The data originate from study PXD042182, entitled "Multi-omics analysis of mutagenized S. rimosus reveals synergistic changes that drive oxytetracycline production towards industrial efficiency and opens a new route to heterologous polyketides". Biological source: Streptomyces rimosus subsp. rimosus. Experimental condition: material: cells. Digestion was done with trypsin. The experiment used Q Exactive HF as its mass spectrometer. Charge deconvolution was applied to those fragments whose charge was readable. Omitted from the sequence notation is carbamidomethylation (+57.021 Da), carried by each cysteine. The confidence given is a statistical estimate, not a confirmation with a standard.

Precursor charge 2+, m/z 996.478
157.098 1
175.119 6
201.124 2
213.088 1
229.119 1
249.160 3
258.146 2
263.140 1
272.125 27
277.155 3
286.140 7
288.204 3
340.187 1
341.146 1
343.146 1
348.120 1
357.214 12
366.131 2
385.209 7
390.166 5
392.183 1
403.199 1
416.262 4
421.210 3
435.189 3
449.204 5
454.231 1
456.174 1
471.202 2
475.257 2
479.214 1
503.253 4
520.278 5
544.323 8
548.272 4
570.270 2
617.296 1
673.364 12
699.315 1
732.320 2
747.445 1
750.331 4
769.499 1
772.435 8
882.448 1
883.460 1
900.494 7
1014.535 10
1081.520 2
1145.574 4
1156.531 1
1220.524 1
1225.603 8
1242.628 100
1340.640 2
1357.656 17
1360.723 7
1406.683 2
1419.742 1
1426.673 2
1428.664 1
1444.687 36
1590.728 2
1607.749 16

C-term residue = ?
Residue: arginine (R).

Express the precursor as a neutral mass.
Neutral mass = 2 × (m/z − 1.00728) = 1990.941 Da.

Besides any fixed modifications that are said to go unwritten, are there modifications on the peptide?
None to report.

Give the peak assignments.
b(2) at 157.10 | y(1) at 175.12 | int. DL-CO at 201.12 | int. DP at 213.09 | int. DL at 229.12 | int. LY-CO at 249.16 | b(3) at 272.13 | int. LY at 277.16 | int. GDL at 286.14 | y(2) at 288.20 | int. PMN at 343.15 | int. YSD-H2O at 348.12 | a(4) at 357.21 | int. YSD at 366.13 | b(4) at 385.21 | int. DLY at 392.18 | y(3) at 416.26 | int. GDLY at 449.20 | int. PMNQ at 471.20 | int. DLYS at 479.21 | a(5) at 520.28 | y(4) at 544.32 | b(5) at 548.27 | int. PMNQV at 570.27 | b(6)-H2O at 617.30 | y(5) at 673.36 | int. PMNQVE at 699.32 | b(7)-H2O at 732.32 | b(7) at 750.33 | y(6) at 772.44 | y(7)-NH3 at 883.46 | y(7) at 900.49 | y(8) at 1014.54 | y(9) at 1145.57 | b(11) at 1220.52 | y(10)-NH3 at 1225.60 | y(10) at 1242.63 | y(11)-NH3 at 1340.64 | y(11) at 1357.66 | y(12)-H2O at 1426.67 | y(12) at 1444.69 | y(13)-NH3 at 1590.73 | y(13) at 1607.75

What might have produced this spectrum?
VGDLYSDPMNQVEQQLR
How sure: confident
Next best: -

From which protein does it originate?
Major membrane protein I (mmpI2, A0ABY3YUV1), residues 271 to 287.

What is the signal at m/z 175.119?
For m/z 175.119, the assignment is y(1): the last residue (R), charge 1+.

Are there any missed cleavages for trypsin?
None were missed.